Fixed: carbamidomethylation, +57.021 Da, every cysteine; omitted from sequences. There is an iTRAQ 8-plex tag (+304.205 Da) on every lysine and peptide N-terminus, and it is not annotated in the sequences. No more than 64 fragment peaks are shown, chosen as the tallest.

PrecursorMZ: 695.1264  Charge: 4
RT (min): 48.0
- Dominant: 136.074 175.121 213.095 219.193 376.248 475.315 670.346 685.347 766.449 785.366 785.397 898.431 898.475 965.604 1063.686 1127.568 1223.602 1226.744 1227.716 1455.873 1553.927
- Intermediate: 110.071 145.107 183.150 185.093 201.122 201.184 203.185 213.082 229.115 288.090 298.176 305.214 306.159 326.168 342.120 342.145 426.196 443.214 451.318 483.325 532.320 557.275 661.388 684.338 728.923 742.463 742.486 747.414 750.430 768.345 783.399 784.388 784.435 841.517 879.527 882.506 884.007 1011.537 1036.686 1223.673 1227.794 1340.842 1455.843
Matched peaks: 175.12 (y1 +R), 306.16 (y2 +M), 443.21 (y3 +H), 670.35 (y5 +IN), 785.37 (y6 +D), 1011.54 (y8 +II), 1223.60 (y10 +PD), 483.33 (b3(2+) +KLD), 1340.84 (b6 +VYI), 1455.87 (b7 +D), 884.01 (b10(2+) +VPD), 426.20 (y3-17), 768.35 (y6-17), 1227.72 (b16-18(2+)), 326.17 (internal PDI), 110.07 (Imm-H), 136.07 (Imm-Y), 305.21 (whole tag)
Top candidate: KLDVYIDVPDIIDINHMR
Est. probability: 99%
PTMs: only the fixed ones
Theoretical neutral mass: 2776.5407 Da
Matched intensity: 34%
Backbone bonds with an ion: 10 of 17
Neutral mass: 2776.476 Da

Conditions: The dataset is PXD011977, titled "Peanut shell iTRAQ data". The material is from Arachis hypogaea. Conditions of this sample: run type: fraction series; material: shell; extract: high-pH reversed-phase peptide fraction; itraq channels: mixed treatment conditions. Proteolysis: trypsin. MS instrument: TripleTOF 5600.